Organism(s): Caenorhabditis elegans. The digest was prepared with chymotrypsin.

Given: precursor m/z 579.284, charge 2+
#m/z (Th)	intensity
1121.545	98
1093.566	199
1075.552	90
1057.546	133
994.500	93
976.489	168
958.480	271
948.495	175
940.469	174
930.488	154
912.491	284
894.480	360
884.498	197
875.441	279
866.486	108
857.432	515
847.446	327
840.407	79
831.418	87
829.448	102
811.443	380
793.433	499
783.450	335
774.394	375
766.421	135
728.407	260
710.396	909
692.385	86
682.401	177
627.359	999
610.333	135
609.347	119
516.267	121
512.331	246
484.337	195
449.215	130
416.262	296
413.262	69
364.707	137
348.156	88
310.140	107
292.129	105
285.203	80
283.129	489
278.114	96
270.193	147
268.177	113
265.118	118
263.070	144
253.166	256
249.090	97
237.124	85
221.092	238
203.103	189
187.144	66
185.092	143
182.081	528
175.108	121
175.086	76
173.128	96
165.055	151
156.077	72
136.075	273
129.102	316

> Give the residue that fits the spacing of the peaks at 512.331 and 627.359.
The residue mass of aspartate (D) is 115.027, which matches the gap of 115.028.

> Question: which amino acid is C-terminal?
Tyrosine, Y.

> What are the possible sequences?
KRQVDM(ox)TTY [99%]

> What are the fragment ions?
m/z 136.075: immonium Y
m/z 182.081: y1
m/z 265.118: y2-H2O
m/z 268.177: b2-NH3
m/z 283.129: y2
m/z 285.203: b2
m/z 413.262: b3
m/z 484.337: a4
m/z 512.331: b4
m/z 609.347: b5-H2O
m/z 610.333: b5-NH3
m/z 627.359: b5
m/z 710.396: b6-CH4SO
m/z 774.394: b6
m/z 811.443: b7-CH4SO
m/z 847.446: a7
m/z 857.432: b7-H2O
m/z 875.441: b7
m/z 912.491: b8-CH4SO
m/z 948.495: a8
m/z 958.480: b8-H2O
m/z 976.489: b8